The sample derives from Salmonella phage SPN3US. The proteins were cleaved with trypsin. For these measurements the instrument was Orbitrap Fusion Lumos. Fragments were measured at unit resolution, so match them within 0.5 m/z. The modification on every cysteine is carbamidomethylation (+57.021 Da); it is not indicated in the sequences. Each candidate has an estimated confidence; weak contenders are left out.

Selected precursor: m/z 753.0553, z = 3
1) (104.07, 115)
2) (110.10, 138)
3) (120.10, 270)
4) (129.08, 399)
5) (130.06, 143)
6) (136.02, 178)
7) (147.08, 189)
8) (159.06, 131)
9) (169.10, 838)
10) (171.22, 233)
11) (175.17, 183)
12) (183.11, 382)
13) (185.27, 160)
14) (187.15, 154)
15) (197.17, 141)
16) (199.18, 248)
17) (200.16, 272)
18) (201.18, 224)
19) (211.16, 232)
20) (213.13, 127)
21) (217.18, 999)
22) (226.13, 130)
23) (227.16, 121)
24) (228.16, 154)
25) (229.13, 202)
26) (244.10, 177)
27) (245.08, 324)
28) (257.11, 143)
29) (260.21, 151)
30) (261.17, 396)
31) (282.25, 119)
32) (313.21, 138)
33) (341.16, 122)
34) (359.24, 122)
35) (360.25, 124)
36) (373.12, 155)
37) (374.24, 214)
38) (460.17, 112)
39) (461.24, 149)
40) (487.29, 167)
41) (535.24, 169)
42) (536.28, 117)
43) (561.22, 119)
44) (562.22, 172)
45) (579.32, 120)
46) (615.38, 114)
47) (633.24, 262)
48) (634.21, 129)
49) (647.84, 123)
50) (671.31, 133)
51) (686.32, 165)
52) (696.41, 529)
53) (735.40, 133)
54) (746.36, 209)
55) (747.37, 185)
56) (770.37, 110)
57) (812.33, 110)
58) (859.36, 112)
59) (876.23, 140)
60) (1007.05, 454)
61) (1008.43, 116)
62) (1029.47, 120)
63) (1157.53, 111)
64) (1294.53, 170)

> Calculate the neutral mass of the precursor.
In daltons, 2256.144, from (m/z − 1.00728) × 3.

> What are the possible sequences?
IMDEQQQQVKDDIAQLLNK
Est. probability: 99%

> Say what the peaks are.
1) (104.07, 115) imm. M
2) (110.10, 138) ?
3) (120.10, 270) ?
4) (129.08, 399) y1-H2O
5) (130.06, 143) ?
6) (136.02, 178) ?
7) (147.08, 189) y1
8) (159.06, 131) ?
9) (169.10, 838) ?
10) (171.22, 233) ?
11) (175.17, 183) ?
12) (183.11, 382) ?
13) (185.27, 160) ?
14) (187.15, 154) ?
15) (197.17, 141) ?
16) (199.18, 248) ?
17) (200.16, 272) ?
18) (201.18, 224) ?
19) (211.16, 232) ?
20) (213.13, 127) ?
21) (217.18, 999) a2
22) (226.13, 130) ?
23) (227.16, 121) ?
24) (228.16, 154) ?
25) (229.13, 202) ?
26) (244.10, 177) y2-NH3 or y4++
27) (245.08, 324) b2
28) (257.11, 143) ?
29) (260.21, 151) ?
30) (261.17, 396) y2
31) (282.25, 119) ?
32) (313.21, 138) ?
33) (341.16, 122) ?
34) (359.24, 122) ?
35) (360.25, 124) b3
36) (373.12, 155) ?
37) (374.24, 214) y3
38) (460.17, 112) ?
39) (461.24, 149) a4
40) (487.29, 167) y4
41) (535.24, 169) ?
42) (536.28, 117) ?
43) (561.22, 119) ?
44) (562.22, 172) ?
45) (579.32, 120) y10++
46) (615.38, 114) y5
47) (633.24, 262) ?
48) (634.21, 129) ?
49) (647.84, 123) ?
50) (671.31, 133) ?
51) (686.32, 165) y6
52) (696.41, 529) ?
53) (735.40, 133) ?
54) (746.36, 209) ?
55) (747.37, 185) ?
56) (770.37, 110) ?
57) (812.33, 110) ?
58) (859.36, 112) ?
59) (876.23, 140) ?
60) (1007.05, 454) y17++
61) (1008.43, 116) ?
62) (1029.47, 120) y9
63) (1157.53, 111) y10
64) (1294.53, 170) ?

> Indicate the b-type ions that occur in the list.
b2 and b3.

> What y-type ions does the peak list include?
y1, y2, y3, y4, y5, y6, y9, y10 and y17.

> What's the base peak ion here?
It is a2 at m/z 217.18: the first 2 residues (IM), charge 1+, minus CO.